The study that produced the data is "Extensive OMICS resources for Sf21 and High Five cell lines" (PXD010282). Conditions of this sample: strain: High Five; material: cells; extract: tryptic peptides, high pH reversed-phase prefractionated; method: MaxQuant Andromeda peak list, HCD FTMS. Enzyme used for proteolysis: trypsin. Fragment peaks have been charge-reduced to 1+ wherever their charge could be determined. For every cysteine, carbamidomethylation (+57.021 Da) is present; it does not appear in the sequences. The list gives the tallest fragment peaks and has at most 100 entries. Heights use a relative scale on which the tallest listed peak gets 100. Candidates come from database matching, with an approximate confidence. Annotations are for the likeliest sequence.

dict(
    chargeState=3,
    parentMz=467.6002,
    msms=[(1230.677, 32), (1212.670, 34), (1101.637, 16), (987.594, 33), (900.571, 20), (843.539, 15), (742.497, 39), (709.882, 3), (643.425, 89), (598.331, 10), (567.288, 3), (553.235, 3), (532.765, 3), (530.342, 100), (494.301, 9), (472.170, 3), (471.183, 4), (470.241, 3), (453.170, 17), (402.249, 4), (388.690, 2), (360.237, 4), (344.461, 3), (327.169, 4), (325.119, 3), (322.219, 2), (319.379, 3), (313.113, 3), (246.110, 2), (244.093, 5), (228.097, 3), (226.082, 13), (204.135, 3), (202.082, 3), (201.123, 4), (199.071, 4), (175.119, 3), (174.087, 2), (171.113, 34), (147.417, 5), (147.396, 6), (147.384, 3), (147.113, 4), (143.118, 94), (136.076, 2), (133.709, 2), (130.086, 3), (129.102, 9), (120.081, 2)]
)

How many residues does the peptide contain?
Residue count: 14.

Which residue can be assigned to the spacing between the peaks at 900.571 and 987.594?
The separation is 87.023, consistent with serine (S) at residue mass 87.032.

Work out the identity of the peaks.
y1 = 147.11; y2 = 204.14; y3 = 360.24; y5 = 530.34; y6 = 643.43; y6++ = 322.22; y7 = 742.50; y8 = 843.54; y9 = 900.57; y10 = 987.59; y10++ = 494.30; y11 = 1101.64; y12 = 1230.68; b2 = 171.11; y1-H2O = 129.10; y1-NH3 = 130.09; y12-H2O = 1212.67; a2 = 143.12; NS-CO internal = 174.09; TV internal = 201.12; NS internal = 202.08; EN-H2O internal = 226.08; SGT-H2O internal = 228.10; EN internal = 244.09; SGT internal = 246.11

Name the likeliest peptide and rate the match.
AVENSGTVIGLRGK (confident)

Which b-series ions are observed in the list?
b2.

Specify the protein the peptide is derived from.
Proteasome subunit alpha type (LOC118267530, A0A9R0D263, Spodoptera frugiperda), residues 30 to 43 (other genes whose proteins hold it: 2).

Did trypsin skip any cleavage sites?
1 missed: after R12.

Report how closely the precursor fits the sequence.
Calculation gives m/z 467.6001, hence an error of +0.3 ppm.